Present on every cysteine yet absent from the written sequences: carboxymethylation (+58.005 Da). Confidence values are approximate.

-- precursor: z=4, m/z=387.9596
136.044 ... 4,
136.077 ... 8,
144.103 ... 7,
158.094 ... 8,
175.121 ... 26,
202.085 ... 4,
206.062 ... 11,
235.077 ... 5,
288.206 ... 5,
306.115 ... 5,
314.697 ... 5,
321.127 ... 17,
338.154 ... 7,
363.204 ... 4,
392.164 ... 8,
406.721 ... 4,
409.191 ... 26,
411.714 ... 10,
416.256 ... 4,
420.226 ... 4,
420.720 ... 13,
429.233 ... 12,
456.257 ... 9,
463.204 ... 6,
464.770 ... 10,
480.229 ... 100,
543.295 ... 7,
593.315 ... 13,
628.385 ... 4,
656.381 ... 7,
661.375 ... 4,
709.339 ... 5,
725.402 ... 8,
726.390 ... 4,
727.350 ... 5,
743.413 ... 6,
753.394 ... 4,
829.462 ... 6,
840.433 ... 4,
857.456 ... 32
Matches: {"KREELSNVLAAM[+31.9898]R": "90%"}
PTMs: dioxidation on M12
Elemental formula: C63H113N21O22S
Calculated monoisotopic mass: 1547.8090 Da
Share of listed intensity explained: 78%
Bond coverage: 9 of 12
Protein: 60S ribosomal protein L36 (RPL36, A0A4X1VRZ2)
Taxon: Sus scrofa
Annotated peaks:
  480.229 y4
  857.456 b7
  175.121 y1
  409.191 y3
  321.127 y2-NH3
  420.720 b7-NH3++
  593.315 y5
  429.233 b7++
  392.164 y3-NH3
  158.094 y1-NH3
  725.402 b6-H2O
  543.295 b4
  338.154 y2
  656.381 b5
  829.462 a7
  743.413 b6
  463.204 y4-NH3
  235.077 int. AM[+31.9898]
  306.115 int. AAM[+31.9898]
  726.390 b6-NH3
  840.433 b7-NH3
  202.085 int. SN
  420.226 b7-H2O++
  628.385 a5
  363.204 b6-H2O++

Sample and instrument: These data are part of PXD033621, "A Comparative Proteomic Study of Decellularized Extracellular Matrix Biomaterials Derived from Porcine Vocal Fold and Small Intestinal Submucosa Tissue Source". Sample: Sus scrofa. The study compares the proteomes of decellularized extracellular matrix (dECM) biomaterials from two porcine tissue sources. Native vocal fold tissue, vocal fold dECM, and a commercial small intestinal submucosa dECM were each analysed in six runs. Sample conditions: material: small intestinal submucosa; treatment: decellularized (commercial). The peptides come from proteins digested with trypsin. Spectra were acquired on Orbitrap Fusion.